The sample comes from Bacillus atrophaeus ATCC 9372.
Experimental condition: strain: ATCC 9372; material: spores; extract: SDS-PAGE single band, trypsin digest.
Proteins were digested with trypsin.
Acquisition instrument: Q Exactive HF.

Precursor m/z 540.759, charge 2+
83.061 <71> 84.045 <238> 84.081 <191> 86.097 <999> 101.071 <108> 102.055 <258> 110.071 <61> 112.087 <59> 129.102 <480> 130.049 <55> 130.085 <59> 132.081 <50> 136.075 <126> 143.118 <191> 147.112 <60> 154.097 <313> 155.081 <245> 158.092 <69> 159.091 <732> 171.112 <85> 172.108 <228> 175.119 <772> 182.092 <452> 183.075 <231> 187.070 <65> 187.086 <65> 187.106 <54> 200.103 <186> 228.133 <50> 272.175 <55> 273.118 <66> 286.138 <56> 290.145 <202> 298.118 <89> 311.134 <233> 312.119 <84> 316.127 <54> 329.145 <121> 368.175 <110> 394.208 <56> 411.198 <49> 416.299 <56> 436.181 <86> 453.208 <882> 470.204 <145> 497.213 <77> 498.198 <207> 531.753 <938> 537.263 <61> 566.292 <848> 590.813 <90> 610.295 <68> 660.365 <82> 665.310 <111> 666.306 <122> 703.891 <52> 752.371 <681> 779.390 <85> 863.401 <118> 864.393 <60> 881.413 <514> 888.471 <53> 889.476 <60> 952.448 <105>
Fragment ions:
imm L/I: 86.10
parent-18^2+: 531.75
y3: 453.21
y4: 566.29
y1: 175.12
imm W: 159.09
y5: 752.37
y6: 881.41
b2-18: 182.09
imm E: 102.06
imm E-18: 84.05
b3-18: 311.13
b2-17: 183.08
a2: 172.11
b4-17: 498.20
y2: 290.15
b2: 200.10
imm Y: 136.08
b3: 329.15
y6-18: 863.40
y5-17^2+: 368.18
a1: 101.07
y7: 952.45
int. EW-18: 298.12
y3-17: 436.18
b3-17: 312.12
b4-18: 497.21
y1-17: 158.09
b5-18: 610.30
y2-17: 273.12
y6-17: 864.39
imm R-17: 112.09
int. EW: 316.13
Leading candidate: QAEWLYDR - secure
Elemental formula: C49H69N13O15; Theoretical neutral mass: 1079.5036 Da; Protein: Ribosomal-protein-serine N-acetyltransferase (BATR1942_00425, A0ABM5LT43); Measured neutral mass: 1079.503 Da; Residues whose order the peaks leave open: none